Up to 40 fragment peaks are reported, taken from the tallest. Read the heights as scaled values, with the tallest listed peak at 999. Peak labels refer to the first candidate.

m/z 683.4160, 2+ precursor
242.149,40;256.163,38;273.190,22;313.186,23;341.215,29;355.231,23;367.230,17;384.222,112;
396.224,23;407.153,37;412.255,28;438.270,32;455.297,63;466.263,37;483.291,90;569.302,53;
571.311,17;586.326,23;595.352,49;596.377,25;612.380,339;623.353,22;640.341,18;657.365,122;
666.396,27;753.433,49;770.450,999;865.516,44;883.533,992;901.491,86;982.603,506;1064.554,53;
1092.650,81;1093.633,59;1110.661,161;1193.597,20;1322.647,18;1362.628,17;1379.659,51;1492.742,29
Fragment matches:
612.38  y5
770.45  y7
883.53  y8
982.60  y9
1110.66  y10
256.16  b3
384.22  b4
483.29  b5
596.38  b6
595.35  y5-NH3
666.40  y6-NH3
865.52  y8-H2O
1092.65  y10-H2O
1093.63  y10-NH3
466.26  b5-NH3
455.30  a5
242.15  int LQ
313.19  int ALQ
341.22  int LQV
396.22  int APNL
412.26  int ALQV
438.27  int PNLL
Candidate: AALQVLSAPNLLR
Probability: 90%
Alternatives: none
Elemental formula: C61H108N18O17
Calculated mass: 1364.8140 Da
Bonds covered: 5 of 12
Precursor neutral mass: 1364.817 Da

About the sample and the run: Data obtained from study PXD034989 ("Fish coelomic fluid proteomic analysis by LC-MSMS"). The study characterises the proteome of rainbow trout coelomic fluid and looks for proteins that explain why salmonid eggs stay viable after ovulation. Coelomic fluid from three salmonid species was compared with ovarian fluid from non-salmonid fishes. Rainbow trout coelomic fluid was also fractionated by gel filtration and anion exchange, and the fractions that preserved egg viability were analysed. Proteins were digested with trypsin. Instrument: timsTOF Pro.